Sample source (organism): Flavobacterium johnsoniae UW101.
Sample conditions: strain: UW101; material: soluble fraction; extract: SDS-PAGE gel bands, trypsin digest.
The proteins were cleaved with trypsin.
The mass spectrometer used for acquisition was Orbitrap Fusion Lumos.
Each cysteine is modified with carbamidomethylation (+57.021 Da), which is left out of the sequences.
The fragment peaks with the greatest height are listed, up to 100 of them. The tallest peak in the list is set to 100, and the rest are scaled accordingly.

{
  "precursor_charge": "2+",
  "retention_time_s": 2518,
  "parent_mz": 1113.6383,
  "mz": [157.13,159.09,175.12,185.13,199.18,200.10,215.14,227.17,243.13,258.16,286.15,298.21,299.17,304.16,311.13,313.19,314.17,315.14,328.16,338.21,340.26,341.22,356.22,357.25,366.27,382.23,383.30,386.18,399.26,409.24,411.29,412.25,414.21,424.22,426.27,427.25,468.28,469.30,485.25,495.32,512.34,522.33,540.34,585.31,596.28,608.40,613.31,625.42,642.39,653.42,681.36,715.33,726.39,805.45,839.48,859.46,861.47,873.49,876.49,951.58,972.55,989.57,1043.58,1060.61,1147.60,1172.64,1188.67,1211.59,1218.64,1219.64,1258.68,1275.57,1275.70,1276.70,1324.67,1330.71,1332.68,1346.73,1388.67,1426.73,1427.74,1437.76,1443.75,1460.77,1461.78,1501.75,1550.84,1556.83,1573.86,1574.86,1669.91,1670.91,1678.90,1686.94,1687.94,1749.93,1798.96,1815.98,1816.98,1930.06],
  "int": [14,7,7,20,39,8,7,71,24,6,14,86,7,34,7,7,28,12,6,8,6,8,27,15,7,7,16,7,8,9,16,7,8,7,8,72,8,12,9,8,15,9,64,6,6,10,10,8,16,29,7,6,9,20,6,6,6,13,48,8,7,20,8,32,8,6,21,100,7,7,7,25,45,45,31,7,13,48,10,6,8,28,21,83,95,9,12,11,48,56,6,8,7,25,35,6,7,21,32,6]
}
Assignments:
  357.25 y3
  642.39 y5
  805.45 y6
  876.49 y7
  989.57 y8
  1060.61 y9
  1188.67 y10
  1275.70 y11
  1346.73 y12
  1460.77 y13
  1573.86 y14
  1686.94 y15
  1815.98 y16
  227.17 b2
  298.21 b3
  411.29 b4
  540.34 b5
  653.42 b6
  951.58 b9
  468.28 y4-H2O
  859.46 y7-NH3
  972.55 y8-NH3
  1043.58 y9-NH3
  1258.68 y11-NH3
  1443.75 y13-NH3
  1556.83 y14-NH3
  1669.91 y15-NH3
  1798.96 y16-NH3
  522.33 b5-H2O
  199.18 a2
  383.30 a4
  512.34 a5
  625.42 a6
  157.13 LA-CO internal
  185.13 LA internal
  200.10 QA internal
  215.14 IE-CO internal
  243.13 IE internal
  299.17 LNA internal
  313.19 QAI internal
  314.17 AIE internal
  338.21 IEL-H2O internal
  341.22 LLN internal
  356.22 IEL internal
  412.25 LLNA internal
  427.25 LAIE internal
  469.30 IELL internal
  1276.70 y11 13C
  1461.78 y13 13C
  1574.86 y14 13C
  1670.91 y15-NH3 13C
  1687.94 y15 13C
  1816.98 y16 13C
Peptide call: ILAIELLNASQAIAYREPLK
Reliability: 99%
Chemical formula: C102H172N26O29; Theoretical neutral mass: 2225.2784 Da; Precursor mass error: -7.3 ppm; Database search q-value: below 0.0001; Organism: Flavobacterium johnsoniae; Observed mass: 2225.262 Da
Another precursor seems to contribute: VWQAGAILLPVNSVGVM(ox)GDER (2+, m/z 1114.07): y1 175.12, b2 286.15, y2 304.16, b3 414.21, b4 485.25, b6 613.31, b7 726.39, b8 839.48, y13 1388.67, y14 1501.75